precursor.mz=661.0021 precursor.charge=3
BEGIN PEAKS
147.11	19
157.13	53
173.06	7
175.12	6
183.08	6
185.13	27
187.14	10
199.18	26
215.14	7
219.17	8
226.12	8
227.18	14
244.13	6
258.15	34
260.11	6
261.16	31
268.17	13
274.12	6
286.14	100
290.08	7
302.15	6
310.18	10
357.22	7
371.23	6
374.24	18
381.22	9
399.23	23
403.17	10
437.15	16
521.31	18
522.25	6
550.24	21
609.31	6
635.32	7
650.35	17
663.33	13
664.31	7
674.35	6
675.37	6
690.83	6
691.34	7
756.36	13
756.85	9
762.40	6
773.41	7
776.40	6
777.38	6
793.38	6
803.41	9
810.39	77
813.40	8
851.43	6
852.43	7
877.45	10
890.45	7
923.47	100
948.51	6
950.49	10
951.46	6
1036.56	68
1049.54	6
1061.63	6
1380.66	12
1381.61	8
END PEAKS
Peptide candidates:
* AIATLMSDEVFH[Carbamidomethyl]DIAYK - 65%
* AIATLMSDEVFHD[Carbamidomethyl]IAYK - 5%
* something unlisted - 30%
The doubt is over which residue is modified.
Assigned peaks (first sequence): 147.11 y1; 157.13 a2; 185.13 b2; 310.18 y2; 357.22 b4; 381.22 y3; 609.31 y5; 690.83 y11++; 691.34 y11++ 13C; 756.36 y12++; 803.41 b8; 950.49 y7; 1049.54 y8; 1380.66 y11

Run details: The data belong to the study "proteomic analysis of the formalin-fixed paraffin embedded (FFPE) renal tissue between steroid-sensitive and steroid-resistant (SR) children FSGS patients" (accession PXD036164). Organism(s): Homo sapiens. Experimental condition: material: kidney biopsy, formalin-fixed paraffin-embedded; clinical group: focal segmental glomerulosclerosis (children). Proteolysis: trypsin. The fragmentation method was HCD, and the measurements were made on Q Exactive HF.